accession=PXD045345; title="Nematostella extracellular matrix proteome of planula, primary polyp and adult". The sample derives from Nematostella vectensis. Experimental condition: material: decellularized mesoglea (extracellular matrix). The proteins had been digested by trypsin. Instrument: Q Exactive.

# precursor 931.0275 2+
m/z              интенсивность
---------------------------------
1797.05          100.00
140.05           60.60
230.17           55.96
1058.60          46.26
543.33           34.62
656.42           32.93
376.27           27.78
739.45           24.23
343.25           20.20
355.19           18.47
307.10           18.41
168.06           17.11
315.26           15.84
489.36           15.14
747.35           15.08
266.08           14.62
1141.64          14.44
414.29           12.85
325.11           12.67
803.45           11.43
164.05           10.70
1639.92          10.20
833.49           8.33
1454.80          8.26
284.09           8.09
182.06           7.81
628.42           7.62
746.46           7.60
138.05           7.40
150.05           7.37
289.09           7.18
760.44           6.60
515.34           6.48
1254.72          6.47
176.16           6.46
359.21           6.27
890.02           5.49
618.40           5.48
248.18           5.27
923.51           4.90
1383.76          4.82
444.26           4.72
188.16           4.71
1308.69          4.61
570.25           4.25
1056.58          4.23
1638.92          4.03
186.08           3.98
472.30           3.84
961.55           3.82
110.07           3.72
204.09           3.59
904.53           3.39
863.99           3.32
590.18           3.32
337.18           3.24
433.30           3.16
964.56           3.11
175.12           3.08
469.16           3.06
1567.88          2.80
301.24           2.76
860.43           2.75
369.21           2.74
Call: (tmt)-IAELM(ox)PGASGAEIK(tmt)
P(correct): 99%
Also possible: none found
Modifications: a TMT 6/10/11-plex tag on the N-terminus, oxidation on M5 and a TMT 6/10/11-plex tag on K14; Chemical formula: C76[13C]8H143N17[15N]2O25S; Mass error: -1.5 ppm; Cleavages seen: 12 of 13; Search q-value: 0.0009; From protein: 26S proteasome regulatory subunit 8 (NEMVEDRAFT_v1g196829, A7RGH4); Position in protein: 339-352; Measured neutral mass: 1860.040 Da; Order taken from the database: G10-A11
Fragment assignments: 230.17 = cleaved tag, 1058.60 = y9, 543.33 = b3, 656.42 = b4, 376.27 = y1, 739.45 = b5-CH4SO, 343.25 = b1, 315.26 = a1, 489.36 = y2, 1141.64 = y10-CH4SO, 414.29 = b2, 803.45 = b5, 833.49 = y6, 1454.80 = y13-CH4SO, 628.42 = a4, 746.46 = y5, 515.34 = a3, 1254.72 = y11-CH4SO, 618.40 = y3, 1383.76 = y12-CH4SO, 1308.69 = b12-CH4SO, 961.55 = y8, 904.53 = y7, 964.56 = b8-CH4SO